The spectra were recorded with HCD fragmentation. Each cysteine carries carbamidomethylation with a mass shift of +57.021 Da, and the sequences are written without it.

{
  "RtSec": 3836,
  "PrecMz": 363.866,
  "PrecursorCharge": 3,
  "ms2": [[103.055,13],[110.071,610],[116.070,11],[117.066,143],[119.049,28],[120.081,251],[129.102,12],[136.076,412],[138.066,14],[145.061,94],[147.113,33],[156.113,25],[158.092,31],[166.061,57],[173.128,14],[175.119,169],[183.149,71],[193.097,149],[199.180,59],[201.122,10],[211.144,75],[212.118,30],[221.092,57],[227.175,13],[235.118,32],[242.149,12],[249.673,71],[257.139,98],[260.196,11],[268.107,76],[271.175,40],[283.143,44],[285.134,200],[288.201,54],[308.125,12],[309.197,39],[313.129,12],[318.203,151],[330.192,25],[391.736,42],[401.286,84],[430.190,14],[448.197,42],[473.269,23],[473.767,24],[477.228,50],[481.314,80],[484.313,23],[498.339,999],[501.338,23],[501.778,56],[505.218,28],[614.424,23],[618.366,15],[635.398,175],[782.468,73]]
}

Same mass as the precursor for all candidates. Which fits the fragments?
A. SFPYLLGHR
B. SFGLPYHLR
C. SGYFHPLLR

Answer: C

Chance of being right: 0.99
Identified fragments: {"175.119": "y1", "288.201": "y2", "401.286": "y3", "498.339": "y4", "249.673": "y4++", "635.398": "y5", "318.203": "y5++", "782.468": "y6", "391.736": "y6++", "473.269": "y7++", "501.778": "y8++", "145.061": "b2", "308.125": "b3", "158.092": "y1-NH3", "271.175": "y2-NH3", "481.314": "y4-NH3", "618.366": "y5-NH3", "117.066": "a2", "183.149": "internal PL-CO", "193.097": "internal GY-CO", "199.180": "internal LL-CO", "211.144": "internal PL", "221.092": "internal GY", "227.175": "internal LL", "235.118": "internal HP", "257.139": "internal FH-CO", "285.134": "internal FH", "448.197": "internal YFH", "505.218": "internal GYFH", "110.071": "imm. H", "120.081": "imm. F", "136.076": "imm. Y", "473.767": "y7++ 13C"}